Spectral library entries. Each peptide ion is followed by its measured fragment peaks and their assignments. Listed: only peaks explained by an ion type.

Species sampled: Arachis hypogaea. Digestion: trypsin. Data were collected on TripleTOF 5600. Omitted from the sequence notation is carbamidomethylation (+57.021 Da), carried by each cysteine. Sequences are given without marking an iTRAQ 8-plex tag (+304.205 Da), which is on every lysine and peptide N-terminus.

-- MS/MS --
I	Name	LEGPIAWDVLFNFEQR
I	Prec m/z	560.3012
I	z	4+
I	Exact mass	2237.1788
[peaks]
- 303.18 | 47 "y2",
- 373.15 | 24 "AWD internal",
- 390.30 | 13 "a1",
- 415.20 | 8 "y3-NH3",
- 418.29 | 70 "b1",
- 432.22 | 16 "y3",
- 519.34 | 10 "a2",
- 547.34 | 28 "b2",
- 579.29 | 36 "y4",
- 604.36 | 100 "b3",
- 676.32 | 21 "y5-NH3",
- 693.33 | 44 "y5",
- 786.50 | 9 "a5",
- 814.48 | 19 "b5",
- 840.40 | 79 "y6",
- 885.55 | 39 "b6",
- 953.47 | 11 "y7",
- 1186.66 | 22 "b8",
- 1353.66 | 8 "y10"
Estimated confidence: 0.99

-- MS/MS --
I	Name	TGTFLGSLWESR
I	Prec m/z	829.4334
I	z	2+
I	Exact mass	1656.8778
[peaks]
- 158.09 | 14 "y1-NH3",
- 175.12 | 36 "y1",
- 245.12 | 18 "y2-NH3",
- 262.15 | 100 "y2",
- 406.26 | 23 "b1",
- 463.28 | 15 "b2",
- 560.25 | 15 "y4-NH3",
- 577.27 | 25 "y4",
- 711.39 | 25 "b4",
- 824.49 | 19 "b5",
- 834.40 | 24 "y7",
- 881.51 | 17 "b6",
- 968.55 | 20 "b7",
- 1081.62 | 17 "b8",
- 1094.58 | 30 "y9",
- 1252.63 | 81 "y11"
Estimated confidence: 0.99

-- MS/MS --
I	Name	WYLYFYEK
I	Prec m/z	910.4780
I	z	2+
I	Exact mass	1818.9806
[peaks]
- 136.08 | 29 "immonium Y",
- 451.32 | 100 "y1",
- 463.30 | 33 "a1",
- 491.30 | 34 "b1",
- 580.37 | 32 "y2",
- 626.37 | 18 "a2",
- 654.35 | 55 "b2",
- 743.42 | 16 "y3",
- 767.44 | 56 "b3",
- 930.52 | 27 "b4",
- 1053.56 | 27 "y5",
- 1077.57 | 13 "b5",
- 1166.65 | 30 "y6",
- 1240.64 | 24 "b6",
- 1329.68 | 23 "y7",
- 1369.67 | 28 "b7"
Estimated confidence: 0.99

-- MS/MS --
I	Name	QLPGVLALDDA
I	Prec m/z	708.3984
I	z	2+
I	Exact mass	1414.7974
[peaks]
- 254.15 | 19 "PGV internal",
- 302.10 | 20 "y3-H2O",
- 320.11 | 28 "y3",
- 433.27 | 62 "b1",
- 546.36 | 100 "b2",
- 700.43 | 22 "b4",
- 799.50 | 42 "b5",
- 912.59 | 64 "b6",
- 983.63 | 62 "b7"
Estimated confidence: 0.99